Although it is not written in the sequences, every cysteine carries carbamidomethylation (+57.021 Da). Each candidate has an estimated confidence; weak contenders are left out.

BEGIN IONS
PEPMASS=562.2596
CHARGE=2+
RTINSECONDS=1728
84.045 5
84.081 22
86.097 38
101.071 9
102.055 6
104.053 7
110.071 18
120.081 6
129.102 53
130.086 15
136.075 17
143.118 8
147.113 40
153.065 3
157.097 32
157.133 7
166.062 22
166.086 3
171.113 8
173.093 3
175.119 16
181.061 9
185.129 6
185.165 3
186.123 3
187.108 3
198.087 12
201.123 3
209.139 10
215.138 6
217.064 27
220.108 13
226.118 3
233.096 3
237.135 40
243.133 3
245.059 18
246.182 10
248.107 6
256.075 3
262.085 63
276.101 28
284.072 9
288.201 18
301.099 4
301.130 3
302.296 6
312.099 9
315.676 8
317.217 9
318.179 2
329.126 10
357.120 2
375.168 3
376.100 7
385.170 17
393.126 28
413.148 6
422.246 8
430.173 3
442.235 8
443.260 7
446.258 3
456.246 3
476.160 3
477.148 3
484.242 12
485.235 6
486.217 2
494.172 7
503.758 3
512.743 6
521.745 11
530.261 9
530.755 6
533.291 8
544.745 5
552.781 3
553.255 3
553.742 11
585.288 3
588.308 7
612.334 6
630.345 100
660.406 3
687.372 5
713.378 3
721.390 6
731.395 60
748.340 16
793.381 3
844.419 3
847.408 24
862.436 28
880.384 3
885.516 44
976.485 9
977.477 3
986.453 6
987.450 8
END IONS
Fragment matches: 630.35: y6 | 262.09: b2 | 731.40: y7 | 129.10: y1-H2O | 147.11: y1 | 862.44: y8 | 393.13: b3 | 84.08: imm(K-NH3) | 245.06: b2-NH3 | 385.17: internal PSEA | 130.09: y1-NH3 | 198.09: b2-CH4SO | 484.24: internal PSEAV | 553.74: p-NH3^2 | 329.13: b3-CH4SO | 246.18: y2 | 317.22: y3 | 976.49: y9 | 530.26: p-CH4SO^2 | 315.68: y6^2 | 533.29: y5 | 494.17: b4 | 376.10: b3-NH3 | 104.05: imm(M) | 612.33: y6-H2O | 102.06: imm(E) | 84.05: imm(E-H2O) | 477.15: b4-NH3 | 476.16: b4-H2O | 553.26: p-H2O^2 | 713.38: y7-H2O | 446.26: y4 | 844.42: y8-H2O | 430.17: b4-CH4SO
Possible identities:
- M[Oxidation]NMTPSEAVK (prob. 0.99)
PTMs: oxidation on M1 | Elemental formula: C45H78N12O17S2 | Theoretical neutral mass: 1122.5049 Da | Precursor error: -0.3 ppm | Explained intensity: 49% | Cleavages seen: 9 of 9 | Precursor neutral mass: 1122.505 Da | Order taken from the database: none

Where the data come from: Cleavage enzyme: trypsin.